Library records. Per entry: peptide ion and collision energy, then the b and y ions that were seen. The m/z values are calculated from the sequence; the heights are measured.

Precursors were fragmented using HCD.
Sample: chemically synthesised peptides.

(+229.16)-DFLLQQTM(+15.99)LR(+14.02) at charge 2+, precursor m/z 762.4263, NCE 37
189.135   639 y1
302.219   150 y2
345.197   999 b1
492.266   639 b2
550.302   40 y4
605.350   929 b3
678.360   30 y5
718.434   899 b4
806.419   60 y6
846.492   679 b5
919.503   60 y7
974.551   220 b6
1032.587   50 y8
1075.599   140 b7
1179.655   30 y9
1222.634   20 b8

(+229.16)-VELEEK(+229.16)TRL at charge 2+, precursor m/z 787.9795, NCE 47
288.203   120 y2
329.239   739 b1
389.251   110 y3
458.281   999 b2
502.801   30 y6++
571.365   290 b3
700.408   410 b4
746.509   170 y4
829.450   250 b5
875.551   140 y5
1004.594   170 y6
1117.678   80 y7
1246.720   140 y8

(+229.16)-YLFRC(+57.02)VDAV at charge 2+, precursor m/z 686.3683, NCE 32
118.086   20 y1
189.123   20 y2
393.234   70 b1
405.247   60 b4++
485.263   40 b5++
506.318   50 b2
534.797   30 b6++
592.310   999 b7++
627.829   120 b8++
653.386   50 b3
719.350   10 y6
866.419   30 y7
979.503   50 y8
1183.613   10 b7

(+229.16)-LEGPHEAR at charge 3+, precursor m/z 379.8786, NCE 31
175.119   210 y1
246.156   340 y2
256.632   210 y4++
305.159   130 y5++
333.670   140 y6++
343.254   190 b1
375.199   490 y3
382.219   120 b5++
398.191   20 y7++
446.740   60 b6++
472.297   330 b2
482.258   10 b7++
512.258   529 y4
529.318   999 b3
609.310   60 y5
626.371   100 b4
666.332   120 y6
795.374   90 y7

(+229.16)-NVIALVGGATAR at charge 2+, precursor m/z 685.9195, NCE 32
175.119   509 y1
246.156   60 y2
344.213   809 b1
347.204   40 y3
418.241   20 y4
443.282   999 b2
475.262   80 y5
532.284   390 y6
556.366   769 b3
627.403   709 b4
631.352   330 y7
740.487   739 b5
744.436   390 y8
815.473   869 y9
839.555   440 b6
896.577   130 b7
928.557   889 y10
953.598   120 b8
1024.635   150 b9
1027.626   420 y11
1125.683   100 b10

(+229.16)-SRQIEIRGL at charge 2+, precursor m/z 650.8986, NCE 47
132.102   175 y1
189.123   150 y2
317.202   162 b1
345.224   874 y3
357.727   62 b4++
422.248   762 b5++
458.309   999 y4
473.303   437 b2
478.790   87 b6++
556.841   75 b7++
585.351   325 b8++
587.351   212 y5
601.362   112 b3
700.435   125 y6
714.446   100 b4
828.494   125 y7
843.489   400 b5
956.573   112 b6

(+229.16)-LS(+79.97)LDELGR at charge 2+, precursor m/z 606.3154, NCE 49
175.119   999 y1
232.140   260 y2
343.254   549 b1
345.224   529 y3
474.267   679 y4
589.294   100 y5
702.378   70 y6

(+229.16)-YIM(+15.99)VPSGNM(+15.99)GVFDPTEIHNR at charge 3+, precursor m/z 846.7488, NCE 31
175.119   24 y1
289.162   71 y2
393.234   48 b1
426.221   166 y3
433.728   404 y7++
491.241   48 y8++
506.318   119 b2
539.305   119 y4
564.775   95 y9++
653.353   238 b3
668.347   95 y5
752.421   880 b4
769.395   95 y6
866.448   999 y7
893.912   71 y16++
936.506   119 b6
981.475   285 y8
993.528   71 b7
1107.571   143 b8
1128.543   642 y9
1227.612   71 y10
1284.633   166 y11
1672.791   48 b13

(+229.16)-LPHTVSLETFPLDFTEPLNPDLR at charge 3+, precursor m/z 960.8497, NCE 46
175.119   350 y1
288.203   999 y2
289.187   480 b3++
339.710   579 b4++
343.254   589 b1
389.245   120 b5++
403.230   20 y3
432.761   270 b6++
440.307   210 b2
489.303   20 b7++
500.283   110 y4
553.824   50 b8++
577.366   220 b3
614.326   50 y5
678.414   120 b4
727.410   30 y6
777.482   70 b5
824.462   300 y7
864.514   40 b6
953.505   50 y8
1054.553   50 y9
1106.641   30 b8
1201.621   50 y10
1316.648   30 y11

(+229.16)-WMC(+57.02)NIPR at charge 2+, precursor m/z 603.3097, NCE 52
175.119   779 y1
272.172   669 y2
385.256   70 y3
416.250   999 b1
499.299   50 y4
547.290   589 b2
659.329   30 y5
707.321   190 b3
790.370   30 y6
821.364   100 b4

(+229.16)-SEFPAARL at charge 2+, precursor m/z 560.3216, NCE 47
132.102   50 y1
288.203   50 y2
317.202   230 b1
359.240   30 y3
430.277   30 y4
446.245   859 b2
494.774   20 b7++
527.330   140 y5
593.313   999 b3
674.398   140 y6
690.366   150 b4
761.403   220 b5
803.441   30 y7

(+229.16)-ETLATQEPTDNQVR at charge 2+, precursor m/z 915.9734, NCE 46
175.119   739 y1
274.187   140 y2
359.213   999 b1
402.246   90 y3
460.260   939 b2
516.289   929 y4
573.345   629 b3
631.316   70 y5
644.382   549 b4
732.363   20 y6
745.429   180 b5
829.416   260 y7
873.488   110 b6
958.459   20 y8
1002.531   60 b7
1086.517   10 y9
1187.565   20 y10
1258.602   20 y11

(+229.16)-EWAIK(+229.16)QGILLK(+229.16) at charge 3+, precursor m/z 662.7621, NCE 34
359.213   899 b1
376.276   859 y1
489.360   619 y2
543.839   869 b5++
545.292   290 b2
602.444   819 y3
607.869   869 b6++
616.329   370 b3
629.437   659 y7++
636.379   959 b7++
685.979   350 y8++
692.921   999 b8++
715.528   170 y4
721.497   370 y9++
729.413   210 b4
749.463   539 b9++
772.549   390 y5
806.005   270 b10++
814.537   579 y10++
900.608   190 y6
1086.671   20 b5
1257.866   10 y7
1384.835   10 b8